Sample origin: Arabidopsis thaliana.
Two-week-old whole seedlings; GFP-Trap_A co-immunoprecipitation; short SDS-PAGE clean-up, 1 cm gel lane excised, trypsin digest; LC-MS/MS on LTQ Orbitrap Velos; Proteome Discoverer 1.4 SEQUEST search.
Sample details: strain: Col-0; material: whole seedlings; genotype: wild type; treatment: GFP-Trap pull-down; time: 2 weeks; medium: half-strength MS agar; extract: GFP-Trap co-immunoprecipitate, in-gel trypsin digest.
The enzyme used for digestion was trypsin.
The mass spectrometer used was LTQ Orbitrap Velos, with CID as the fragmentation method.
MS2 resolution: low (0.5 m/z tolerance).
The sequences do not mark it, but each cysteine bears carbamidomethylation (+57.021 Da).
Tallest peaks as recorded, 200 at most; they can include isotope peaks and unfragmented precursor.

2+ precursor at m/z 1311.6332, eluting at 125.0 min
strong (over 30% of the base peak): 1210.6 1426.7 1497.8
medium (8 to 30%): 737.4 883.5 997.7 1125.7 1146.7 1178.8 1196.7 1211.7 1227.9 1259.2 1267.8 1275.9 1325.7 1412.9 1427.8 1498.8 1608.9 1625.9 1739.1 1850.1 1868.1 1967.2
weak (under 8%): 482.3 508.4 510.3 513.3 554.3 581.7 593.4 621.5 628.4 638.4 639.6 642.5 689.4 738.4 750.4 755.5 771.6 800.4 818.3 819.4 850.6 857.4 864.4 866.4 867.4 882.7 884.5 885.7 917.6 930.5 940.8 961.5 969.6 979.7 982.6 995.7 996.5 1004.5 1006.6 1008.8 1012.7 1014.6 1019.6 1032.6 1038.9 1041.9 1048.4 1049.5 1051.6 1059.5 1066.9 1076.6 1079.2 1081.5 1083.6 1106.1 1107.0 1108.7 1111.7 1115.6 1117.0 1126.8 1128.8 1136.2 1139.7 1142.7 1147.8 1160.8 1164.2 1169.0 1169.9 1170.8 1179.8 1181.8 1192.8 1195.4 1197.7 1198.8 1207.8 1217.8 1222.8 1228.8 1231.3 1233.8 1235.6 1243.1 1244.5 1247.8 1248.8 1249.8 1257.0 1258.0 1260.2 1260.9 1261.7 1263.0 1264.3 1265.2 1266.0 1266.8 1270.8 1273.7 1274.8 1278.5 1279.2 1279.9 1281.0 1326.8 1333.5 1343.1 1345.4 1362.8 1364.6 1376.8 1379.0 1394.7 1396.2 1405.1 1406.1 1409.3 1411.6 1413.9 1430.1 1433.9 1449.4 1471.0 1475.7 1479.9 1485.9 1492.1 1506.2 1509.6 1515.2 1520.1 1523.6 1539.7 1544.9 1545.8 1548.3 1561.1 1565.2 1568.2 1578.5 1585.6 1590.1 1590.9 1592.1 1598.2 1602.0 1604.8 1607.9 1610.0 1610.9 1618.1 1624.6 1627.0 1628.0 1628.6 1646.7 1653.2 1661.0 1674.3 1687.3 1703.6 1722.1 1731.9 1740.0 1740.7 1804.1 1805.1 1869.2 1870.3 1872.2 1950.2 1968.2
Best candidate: ELDGIQVELQATDPTEM[Oxidation]DLDVFK, 99%
Mass error: +3.8 ppm
Intensity explained: 43%
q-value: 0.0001
Observed mass: 2621.252 Da
Ions assigned: 508.4: y4, 621.5: y5, 883.5: y7, 1012.7: y8, 1210.6: y10, 1325.7: y11, 1426.7: y12, 1497.8: y13, 1625.9: y14, 1739.1: y15, 1868.1: y16, 1967.2: y17, 755.5: b7, 997.7: b9, 1125.7: b10, 1196.7: b11, 1412.9: b13, 1607.9: y14-18, 1608.9: y14-17, 638.4: b6-18, 737.4: b7-18, 979.7: b9-18, 1108.7: b10-17, 1178.8: b11-18, 628.4: a6, 1126.8: b10 13C, 1197.7: b11 13C, 1211.7: y10 13C, 1326.8: y11 13C, 1413.9: b13 13C, 1427.8: y12 13C, 1498.8: y13 13C, 1610.0: y14-17 13C, 1627.0: y14 13C, 1869.2: y16 13C, 1968.2: y17 13C